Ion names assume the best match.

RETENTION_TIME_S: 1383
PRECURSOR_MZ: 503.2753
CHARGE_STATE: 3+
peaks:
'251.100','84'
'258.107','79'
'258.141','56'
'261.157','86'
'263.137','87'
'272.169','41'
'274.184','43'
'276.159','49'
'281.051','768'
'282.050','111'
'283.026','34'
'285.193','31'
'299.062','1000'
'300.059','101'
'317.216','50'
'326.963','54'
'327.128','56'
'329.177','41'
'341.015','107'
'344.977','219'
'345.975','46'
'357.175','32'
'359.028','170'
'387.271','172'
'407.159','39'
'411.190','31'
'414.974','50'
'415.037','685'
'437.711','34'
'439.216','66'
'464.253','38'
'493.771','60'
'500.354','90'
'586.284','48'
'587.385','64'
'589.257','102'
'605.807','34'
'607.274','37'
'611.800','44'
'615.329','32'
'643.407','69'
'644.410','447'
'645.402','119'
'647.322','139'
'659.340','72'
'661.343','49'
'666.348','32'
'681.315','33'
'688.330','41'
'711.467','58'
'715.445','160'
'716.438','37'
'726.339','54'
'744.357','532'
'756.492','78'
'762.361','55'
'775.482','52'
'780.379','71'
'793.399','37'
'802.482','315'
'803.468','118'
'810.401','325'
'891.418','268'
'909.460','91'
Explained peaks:
y2	274.184
y3	387.271
y4	500.354
y5	587.385
y6	644.410
y7	715.445
y8	802.482
b2	263.137
b6	607.274
y5-H2O 2+	285.193
b6-H2O	589.257
b7-H2O	688.330
Peptide candidates:
1. VYGGETVSAGSILVR (0.99)
Modifications: none
Chemical formula: C66H110N18O22
Precursor mass error: -0.1 ppm
Intensity explained: 19%
Source protein: Large ribosomal subunit protein bL27 (rpmA, Q1DC96)
Protein positions: 25-39
Observed mass: 1506.804 Da
Residues whose order the peaks leave open: V1-Y2, G3-T6, V14-R15

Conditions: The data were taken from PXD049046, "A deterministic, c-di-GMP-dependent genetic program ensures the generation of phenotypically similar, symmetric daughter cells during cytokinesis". Biological source: Myxococcus xanthus. Sample conditions: material: cells; treatment: biotin 100 µM and cephalexin 35 µg/ml; time: 4 h; medium: 1% CTT liquid medium; extract: streptavidin enrichment of biotinylated proteins, on-bead tryptic digest. The protease used was trypsin. Fragmentation: HCD; instrument: Orbitrap Exploris 480.